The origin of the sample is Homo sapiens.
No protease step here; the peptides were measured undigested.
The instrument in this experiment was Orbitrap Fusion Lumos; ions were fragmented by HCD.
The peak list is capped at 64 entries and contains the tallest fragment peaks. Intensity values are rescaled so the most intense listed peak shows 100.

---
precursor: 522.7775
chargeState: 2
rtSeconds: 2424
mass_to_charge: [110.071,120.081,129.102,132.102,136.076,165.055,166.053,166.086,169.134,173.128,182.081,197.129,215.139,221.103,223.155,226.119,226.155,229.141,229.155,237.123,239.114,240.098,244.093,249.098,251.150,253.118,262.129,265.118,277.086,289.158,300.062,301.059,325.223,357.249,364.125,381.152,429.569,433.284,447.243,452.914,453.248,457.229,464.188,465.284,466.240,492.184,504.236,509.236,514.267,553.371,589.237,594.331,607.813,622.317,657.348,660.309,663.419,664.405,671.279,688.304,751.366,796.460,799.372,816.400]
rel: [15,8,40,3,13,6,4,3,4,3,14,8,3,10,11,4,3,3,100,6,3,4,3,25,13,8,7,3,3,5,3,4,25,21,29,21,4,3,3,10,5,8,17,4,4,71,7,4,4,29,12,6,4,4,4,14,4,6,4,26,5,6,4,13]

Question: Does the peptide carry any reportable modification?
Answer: Yep: cyclisation to pyroglutamate on the N-terminus.

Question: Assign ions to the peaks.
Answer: y(1)+ = 132.102, y(2)+ = 229.155, y(3)+ = 357.249, y(5)+ = 553.371, y(7)+ = 796.460, b(2)+ = 249.098, b(3)+ = 364.125, b(4)+ = 492.184, b(5)+ = 589.237, b(6)+ = 688.304, b(7)+ = 816.400, b(8)++ = 457.229, y(6)-NH3+ = 664.405, b(6)-NH3+ = 671.279, b(7)-NH3+ = 799.372, a(2)+ = 221.103, a(4)+ = 464.188, a(6)+ = 660.309, p-NH3++ = 514.267, internal-PV-CO = 169.134, internal-PV = 197.129, internal-QP = 226.119, internal-KP = 226.155, internal-DQ = 244.093, internal-PVK = 325.223, internal-HDQ = 381.152, immonium H = 110.071

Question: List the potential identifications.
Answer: [Gln->pyro-Glu]-QHDQPVKPL (prob. 0.99)

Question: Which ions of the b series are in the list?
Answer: b2, b3, b4, b5, b6, b7 and b8.

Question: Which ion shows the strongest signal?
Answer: The ion at m/z 229.155 is y(2)+, corresponding to the last 2 residues (PL), charge 1+.

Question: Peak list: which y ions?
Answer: y1, y2, y3, y5 and y7.